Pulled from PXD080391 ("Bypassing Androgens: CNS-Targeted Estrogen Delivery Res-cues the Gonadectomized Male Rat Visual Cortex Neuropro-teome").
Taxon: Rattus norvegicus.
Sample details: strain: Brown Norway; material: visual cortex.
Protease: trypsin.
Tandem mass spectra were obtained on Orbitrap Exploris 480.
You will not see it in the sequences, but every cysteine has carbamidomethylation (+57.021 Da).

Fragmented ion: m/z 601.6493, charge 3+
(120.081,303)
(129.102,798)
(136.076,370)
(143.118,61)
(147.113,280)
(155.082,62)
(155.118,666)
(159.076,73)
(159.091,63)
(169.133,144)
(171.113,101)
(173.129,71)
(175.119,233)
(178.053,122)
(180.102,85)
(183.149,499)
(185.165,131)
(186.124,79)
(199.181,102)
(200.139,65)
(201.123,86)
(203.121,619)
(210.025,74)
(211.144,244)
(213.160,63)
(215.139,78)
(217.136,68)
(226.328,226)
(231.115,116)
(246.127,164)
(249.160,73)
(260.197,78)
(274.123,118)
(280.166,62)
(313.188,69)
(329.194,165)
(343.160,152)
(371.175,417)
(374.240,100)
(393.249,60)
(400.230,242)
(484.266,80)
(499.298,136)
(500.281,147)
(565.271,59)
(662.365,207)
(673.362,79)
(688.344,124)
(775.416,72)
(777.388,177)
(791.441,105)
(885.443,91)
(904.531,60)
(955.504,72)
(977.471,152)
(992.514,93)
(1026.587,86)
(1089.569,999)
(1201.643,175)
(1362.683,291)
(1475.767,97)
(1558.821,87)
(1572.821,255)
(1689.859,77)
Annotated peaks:
- 136.076: imm(Y)
- 175.119: y1
- 203.121: a2
- 231.115: b2
- 313.188: internal-PSK
- 329.194: y3
- 371.175: internal-PIC
- 400.230: y4
- 499.298: y5
- 662.365: y6
- 777.388: y7
- 992.514: y9
- 1089.569: y10
- 1362.683: y12
- 1475.767: y13
- 1572.821: y14
Assignment: VMPICLPSKDYVAPGR
Certainty: very strong
Chemical formula: C80H131N21O22S2 | Calculated mass: 1801.9219 Da | Precursor error: +2.3 ppm | Explained intensity: 40% | Bonds covered: 11 of 15 | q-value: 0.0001 | Source protein: Haptoglobin (Hp, P06866)